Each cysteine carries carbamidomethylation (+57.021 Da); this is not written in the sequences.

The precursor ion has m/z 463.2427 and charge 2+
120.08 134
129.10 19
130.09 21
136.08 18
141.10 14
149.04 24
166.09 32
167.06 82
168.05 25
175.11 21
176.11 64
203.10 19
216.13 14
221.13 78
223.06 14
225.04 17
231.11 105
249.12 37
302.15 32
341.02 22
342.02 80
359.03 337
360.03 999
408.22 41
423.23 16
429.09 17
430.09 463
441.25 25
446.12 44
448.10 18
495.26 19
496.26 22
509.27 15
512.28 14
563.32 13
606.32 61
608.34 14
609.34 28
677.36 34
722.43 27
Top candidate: FTAPTK[GG]F
Confidence in the match: 90%
Molecular formula: C44H64N10O12
Precursor error: +0.4 ppm
Bond coverage: 5 of 6
From protein: Sugar transporter (A0A0F7SGX7)
Position in protein: 530-536
Organism: Phaffia rhodozyma
Measured neutral mass: 924.471 Da
Cleavage: one end was not made by the enzyme
Peak labels: 120.08 [immonium F]; 166.09 [y1]; 221.13 [a2]; 231.11 [b2-H2O]; 249.12 [b2]; 302.15 [b3-H2O]; 408.22 [y2]; 509.27 [y3]; 606.32 [y4]; 677.36 [y5]

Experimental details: In terms of species, the sample is from Phaffia rhodozyma. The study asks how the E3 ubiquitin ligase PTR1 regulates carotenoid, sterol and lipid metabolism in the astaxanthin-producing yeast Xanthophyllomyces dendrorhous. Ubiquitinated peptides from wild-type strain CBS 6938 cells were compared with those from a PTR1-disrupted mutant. enzyme=trypsin. Fragment spectra were generated by HCD and measured on Q Exactive HF-X.